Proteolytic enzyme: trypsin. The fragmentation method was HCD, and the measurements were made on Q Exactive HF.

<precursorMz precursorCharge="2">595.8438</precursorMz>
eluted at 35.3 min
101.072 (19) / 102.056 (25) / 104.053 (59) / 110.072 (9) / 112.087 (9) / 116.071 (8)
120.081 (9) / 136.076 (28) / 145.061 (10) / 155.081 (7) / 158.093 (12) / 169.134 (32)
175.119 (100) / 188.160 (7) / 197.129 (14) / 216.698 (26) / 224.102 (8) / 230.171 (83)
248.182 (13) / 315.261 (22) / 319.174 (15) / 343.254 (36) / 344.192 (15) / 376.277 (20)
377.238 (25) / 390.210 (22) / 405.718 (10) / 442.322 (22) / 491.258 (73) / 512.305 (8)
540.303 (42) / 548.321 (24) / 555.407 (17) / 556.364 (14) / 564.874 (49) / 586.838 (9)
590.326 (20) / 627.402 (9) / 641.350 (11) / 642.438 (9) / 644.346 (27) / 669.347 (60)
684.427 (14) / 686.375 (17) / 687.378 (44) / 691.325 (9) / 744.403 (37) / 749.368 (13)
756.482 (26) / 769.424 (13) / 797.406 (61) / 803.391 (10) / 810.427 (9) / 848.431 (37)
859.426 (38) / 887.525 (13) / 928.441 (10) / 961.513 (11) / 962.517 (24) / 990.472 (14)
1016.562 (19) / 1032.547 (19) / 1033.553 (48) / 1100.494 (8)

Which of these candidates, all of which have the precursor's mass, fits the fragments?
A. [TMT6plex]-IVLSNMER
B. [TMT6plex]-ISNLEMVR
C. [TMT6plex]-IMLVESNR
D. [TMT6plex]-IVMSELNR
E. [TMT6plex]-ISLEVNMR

Answer: A ([TMT6plex]-IVLSNMER). Matches (b and y ions) = 10 for A, 4 for B, 4 for C, 6 for D and 4 for E.

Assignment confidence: very strong
Explained peaks:
- E immonium, 102.056
- M immonium, 104.053
- R-NH3 immonium, 112.087
- y1-NH3, 158.093
- y1, 175.119
- tag ion, 230.171
- a1, 315.261
- b1, 343.254
- b2, 442.322
- b3, 555.407
- precursor-H2O 2+, 586.838
- b4, 642.438
- y6, 749.368
- b5, 756.482
- y7, 848.431
- b6, 887.525
- b7, 1016.562